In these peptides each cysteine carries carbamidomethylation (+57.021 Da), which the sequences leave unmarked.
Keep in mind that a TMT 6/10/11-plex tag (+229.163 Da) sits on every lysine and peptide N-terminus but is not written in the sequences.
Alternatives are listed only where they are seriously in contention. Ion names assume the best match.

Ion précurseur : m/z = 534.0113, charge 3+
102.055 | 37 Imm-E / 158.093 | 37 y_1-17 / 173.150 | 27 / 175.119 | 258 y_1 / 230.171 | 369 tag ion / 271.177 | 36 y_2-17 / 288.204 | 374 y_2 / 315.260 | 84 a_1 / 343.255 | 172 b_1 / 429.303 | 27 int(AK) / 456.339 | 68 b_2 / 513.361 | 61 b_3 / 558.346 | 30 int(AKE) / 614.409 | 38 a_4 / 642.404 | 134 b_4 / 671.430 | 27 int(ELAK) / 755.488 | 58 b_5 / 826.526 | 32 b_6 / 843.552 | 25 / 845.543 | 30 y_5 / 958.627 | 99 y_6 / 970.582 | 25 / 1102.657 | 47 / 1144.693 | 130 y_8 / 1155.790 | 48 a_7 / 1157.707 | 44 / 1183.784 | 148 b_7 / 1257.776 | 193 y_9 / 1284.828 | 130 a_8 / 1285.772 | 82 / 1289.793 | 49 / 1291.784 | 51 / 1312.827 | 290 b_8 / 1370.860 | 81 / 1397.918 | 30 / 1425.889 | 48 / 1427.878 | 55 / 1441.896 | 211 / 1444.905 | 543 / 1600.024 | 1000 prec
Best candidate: LIGELAKEIR
Reliability: 99%
Other contenders: nothing close
Modified residues: only the fixed ones
Formula: C67[13C]8H132N16[15N]2O19
Theoretical neutral mass: 1599.0125 Da
Precursor mass error: -0.3 ppm
Cleavages seen: 9 of 9
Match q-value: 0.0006
Organism: Homo sapiens
Precursor neutral mass: 1599.012 Da

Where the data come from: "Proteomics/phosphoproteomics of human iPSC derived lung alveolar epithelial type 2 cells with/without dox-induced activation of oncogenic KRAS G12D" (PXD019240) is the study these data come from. The sample analysed here came from Homo sapiens. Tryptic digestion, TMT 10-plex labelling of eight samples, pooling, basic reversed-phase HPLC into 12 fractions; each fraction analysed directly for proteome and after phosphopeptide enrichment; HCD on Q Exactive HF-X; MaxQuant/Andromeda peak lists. The sample: strain: iPSC line with NKX2-1 GFP and SFTPC tdTomato reporters; material: iPSC-derived alveolar epithelial type 2 cells; genotype: doxycycline-inducible KRAS G12D in AAVS1; extract: whole proteome; tmt mix: doxycycline vs vehicle. The peptides result from digestion with trypsin. Recorded on Q Exactive HF-X. Fragment m/z values are singly charged equivalents where a charge could be assigned, and as recorded otherwise.